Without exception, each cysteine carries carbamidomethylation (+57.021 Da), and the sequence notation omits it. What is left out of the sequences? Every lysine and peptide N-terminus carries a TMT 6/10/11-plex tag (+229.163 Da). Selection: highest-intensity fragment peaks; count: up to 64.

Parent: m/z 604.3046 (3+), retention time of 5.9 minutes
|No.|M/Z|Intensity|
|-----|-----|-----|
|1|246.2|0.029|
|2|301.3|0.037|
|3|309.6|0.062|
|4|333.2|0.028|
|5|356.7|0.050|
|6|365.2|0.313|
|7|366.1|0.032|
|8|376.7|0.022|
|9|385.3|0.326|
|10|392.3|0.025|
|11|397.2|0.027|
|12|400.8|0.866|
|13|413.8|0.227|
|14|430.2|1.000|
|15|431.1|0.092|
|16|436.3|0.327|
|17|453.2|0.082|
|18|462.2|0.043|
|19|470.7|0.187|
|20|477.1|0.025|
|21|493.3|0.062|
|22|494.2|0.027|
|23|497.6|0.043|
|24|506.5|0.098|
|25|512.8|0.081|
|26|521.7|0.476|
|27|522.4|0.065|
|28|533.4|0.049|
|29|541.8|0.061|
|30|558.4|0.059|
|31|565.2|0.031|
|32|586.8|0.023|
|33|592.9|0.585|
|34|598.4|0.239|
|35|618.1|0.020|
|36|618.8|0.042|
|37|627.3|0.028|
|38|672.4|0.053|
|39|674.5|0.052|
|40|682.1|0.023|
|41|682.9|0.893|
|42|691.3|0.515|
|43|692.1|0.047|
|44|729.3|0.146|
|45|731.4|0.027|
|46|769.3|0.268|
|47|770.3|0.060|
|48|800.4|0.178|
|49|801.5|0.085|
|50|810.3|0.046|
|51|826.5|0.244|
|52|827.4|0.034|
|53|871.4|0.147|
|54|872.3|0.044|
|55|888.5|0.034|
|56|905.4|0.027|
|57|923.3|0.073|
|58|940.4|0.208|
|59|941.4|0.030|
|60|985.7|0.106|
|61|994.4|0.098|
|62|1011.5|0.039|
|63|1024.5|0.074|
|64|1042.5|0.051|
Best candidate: ENQQAANGPNQPSAR (99%)
Elemental formula: C70[13C]4H120N25[15N]O27 | Monoisotopic mass: 1809.8921 Da | Mass error: -0.1 ppm | Explained intensity: 71% | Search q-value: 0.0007 | Order not fixed by the main ion series: E1-Q4, A14-R15
Ions assigned: {"246.2": "y2", "333.2": "y3", "430.2": "y4", "558.4": "y5", "672.4": "y6", "769.3": "y7", "385.3": "y7++", "826.5": "y8", "413.8": "y8++", "940.4": "y9", "470.7": "y9++", "1011.5": "y10", "506.5": "y10++", "541.8": "y11++", "729.3": "b4", "365.2": "b4++", "800.4": "b5", "400.8": "b5++", "871.4": "b6", "436.3": "b6++", "493.3": "b7++", "1042.5": "b8", "521.7": "b8++", "627.3": "b10++", "691.3": "b11++", "994.4": "y10-NH3", "512.8": "b8-H2O++", "598.4": "precursor-H2O+++", "431.1": "y4 isotope", "770.3": "y7 isotope", "801.5": "b5 isotope", "827.4": "y8 isotope", "872.3": "b6 isotope", "941.4": "y9 isotope"}

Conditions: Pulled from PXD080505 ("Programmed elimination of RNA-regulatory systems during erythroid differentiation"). Species in the dataset: Homo sapiens and Mus musculus. Sample conditions: material: sorted blood reticulocytes; method: TMT multiplexed, SPS-MS3 with FAIMS; fraction: BPRP fraction 04. Protease: trypsin. The peptide ions were fragmented by CID. Fragment tolerance: 0.5 m/z.